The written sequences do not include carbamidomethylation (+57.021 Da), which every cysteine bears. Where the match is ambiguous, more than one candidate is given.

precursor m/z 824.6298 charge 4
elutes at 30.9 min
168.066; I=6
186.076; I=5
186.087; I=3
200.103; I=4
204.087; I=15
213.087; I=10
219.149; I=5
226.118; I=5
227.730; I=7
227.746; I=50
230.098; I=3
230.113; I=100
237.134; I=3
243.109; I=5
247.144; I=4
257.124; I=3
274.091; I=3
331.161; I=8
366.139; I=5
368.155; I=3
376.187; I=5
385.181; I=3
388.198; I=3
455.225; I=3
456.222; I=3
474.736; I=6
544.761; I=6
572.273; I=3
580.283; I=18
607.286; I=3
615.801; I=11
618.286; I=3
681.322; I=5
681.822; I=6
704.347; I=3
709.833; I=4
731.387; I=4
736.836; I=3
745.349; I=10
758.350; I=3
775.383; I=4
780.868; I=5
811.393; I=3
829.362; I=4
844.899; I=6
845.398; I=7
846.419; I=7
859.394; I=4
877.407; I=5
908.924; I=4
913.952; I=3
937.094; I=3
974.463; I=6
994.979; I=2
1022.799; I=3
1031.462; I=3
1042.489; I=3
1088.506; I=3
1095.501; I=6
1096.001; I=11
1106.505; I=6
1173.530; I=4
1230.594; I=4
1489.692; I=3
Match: NPHVQQAAQNAAMGAAQGAMNQPQTQYSATPN (confident, 99%)
Mods: none | Monoisotopic mass: 3294.4895 Da | Precursor mass error: +0.2 ppm | Backbone bonds with an ion: 17 of 31 | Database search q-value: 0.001 | Observed mass: 3294.490 Da | Peptide ends: one end was not made by the enzyme | Residues the ladder does not order: N1-Q6, G18-A19, M20-N21, P23-A29, P31-N32
Peaks accounted for:
NA internal: 186.09
QA internal: 200.10
y2-17: 213.09
QP internal: 226.12
y2: 230.11
HV internal: 237.13
QN internal: 243.11
QQ internal: 257.12
y3: 331.16
AAQN internal: 385.18
b7^2: 388.20
QPQT internal: 455.23
b10^2: 544.76
b11^2: 580.28
b12-17^2: 607.29
b12^2: 615.80
PQTQY internal: 618.29
b13^2: 681.32
b13^2+i: 681.82
b6: 704.35
b14^2: 709.83
b15-17^2: 736.84
b15^2: 745.35
b7-17: 758.35
b7: 775.38
b16^2: 780.87
b17^2: 844.90
b17^2+i: 845.40
b8: 846.42
b19^2: 908.92
b9: 974.46
b21^2: 1031.46
b10: 1088.51
b22^2: 1095.50
b22^2+i: 1096.00
y10: 1106.51
b12: 1230.59
b15: 1489.69

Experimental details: The proteins had been digested by trypsin. Fragmentation mode: HCD.